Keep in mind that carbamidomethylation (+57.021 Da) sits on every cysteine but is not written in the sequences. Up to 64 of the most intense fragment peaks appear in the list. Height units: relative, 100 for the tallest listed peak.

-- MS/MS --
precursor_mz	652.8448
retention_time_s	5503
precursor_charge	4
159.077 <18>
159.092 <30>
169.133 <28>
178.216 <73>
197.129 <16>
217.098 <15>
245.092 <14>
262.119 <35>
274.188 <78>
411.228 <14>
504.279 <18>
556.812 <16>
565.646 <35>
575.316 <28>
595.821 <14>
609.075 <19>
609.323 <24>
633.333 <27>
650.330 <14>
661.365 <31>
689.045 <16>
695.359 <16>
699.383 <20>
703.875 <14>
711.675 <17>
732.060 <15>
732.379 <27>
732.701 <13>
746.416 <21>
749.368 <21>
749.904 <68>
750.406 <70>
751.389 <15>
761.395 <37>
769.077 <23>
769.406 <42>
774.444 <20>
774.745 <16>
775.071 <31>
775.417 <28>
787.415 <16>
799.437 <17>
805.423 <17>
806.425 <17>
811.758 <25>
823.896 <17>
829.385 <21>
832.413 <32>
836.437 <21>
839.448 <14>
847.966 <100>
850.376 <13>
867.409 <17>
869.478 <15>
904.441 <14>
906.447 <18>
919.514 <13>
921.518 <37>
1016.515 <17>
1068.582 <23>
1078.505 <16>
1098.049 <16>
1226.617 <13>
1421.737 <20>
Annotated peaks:
| m/z | ion |
|---|---|
| 661.365 | y6 |
| 774.444 | y7 |
| 921.518 | y8 |
| 1068.582 | y9 |
| 805.423 | y14²⁺ |
| 869.478 | y15²⁺ |
| 689.045 | y18³⁺ |
| 732.060 | y19³⁺ |
| 774.745 | y20³⁺ |
| 836.437 | y22³⁺ |
| 159.077 | b2 |
| 761.395 | y13-NH3²⁺ |
Hits: {"TGQQEVEVKAAVYHFFISDGVRK": "99%"}
Mods: none
Calculated mass: 2607.3445 Da
Mass error: +2.1 ppm
Intensity explained: 17%
Cleavages seen: 11 of 22
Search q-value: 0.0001
Observed mass: 2607.350 Da

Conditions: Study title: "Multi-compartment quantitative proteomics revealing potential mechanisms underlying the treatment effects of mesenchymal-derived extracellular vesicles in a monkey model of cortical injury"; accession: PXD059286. The material is from Macaca mulatta. The protease here was trypsin. Setup: Orbitrap Fusion Lumos, HCD.